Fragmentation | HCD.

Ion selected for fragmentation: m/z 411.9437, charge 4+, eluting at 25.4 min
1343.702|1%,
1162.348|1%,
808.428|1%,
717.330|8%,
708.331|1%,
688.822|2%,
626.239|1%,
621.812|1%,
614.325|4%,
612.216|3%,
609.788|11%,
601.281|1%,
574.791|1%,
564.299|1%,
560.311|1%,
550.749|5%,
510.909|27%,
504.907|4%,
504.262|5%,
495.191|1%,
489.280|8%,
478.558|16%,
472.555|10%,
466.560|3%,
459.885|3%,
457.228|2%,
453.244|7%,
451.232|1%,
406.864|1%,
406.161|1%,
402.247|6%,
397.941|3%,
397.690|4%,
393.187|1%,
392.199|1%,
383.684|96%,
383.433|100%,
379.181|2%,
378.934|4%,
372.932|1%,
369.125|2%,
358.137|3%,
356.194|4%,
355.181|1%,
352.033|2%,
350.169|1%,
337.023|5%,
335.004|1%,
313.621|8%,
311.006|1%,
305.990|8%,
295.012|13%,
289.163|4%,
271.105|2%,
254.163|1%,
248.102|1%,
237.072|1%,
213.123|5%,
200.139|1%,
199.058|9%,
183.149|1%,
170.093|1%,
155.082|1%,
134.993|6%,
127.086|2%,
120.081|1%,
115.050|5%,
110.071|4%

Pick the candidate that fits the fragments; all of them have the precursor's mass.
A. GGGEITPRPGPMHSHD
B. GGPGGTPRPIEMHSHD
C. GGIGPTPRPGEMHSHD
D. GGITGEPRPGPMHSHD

GGPGGTPRPIEMHSHD, choice B.

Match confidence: 0.99
Ions assigned: 110.071 H immonium, 115.050 b2, 248.102 y4 2+, 271.105 y2, 313.621 y5 2+, 358.137 y3, 383.433 y14 4+, 383.684 y14 4+ iso1, 397.690 y15 4+, 397.941 y15 4+ iso1, 406.864 y10 3+, 478.558 y13 3+, 495.191 y4, 510.909 y14 3+, 601.281 y10-NH3 2+, 609.788 y10 2+, 626.239 y5, 688.822 y12 2+, 708.331 y13-H2O 2+, 717.330 y13 2+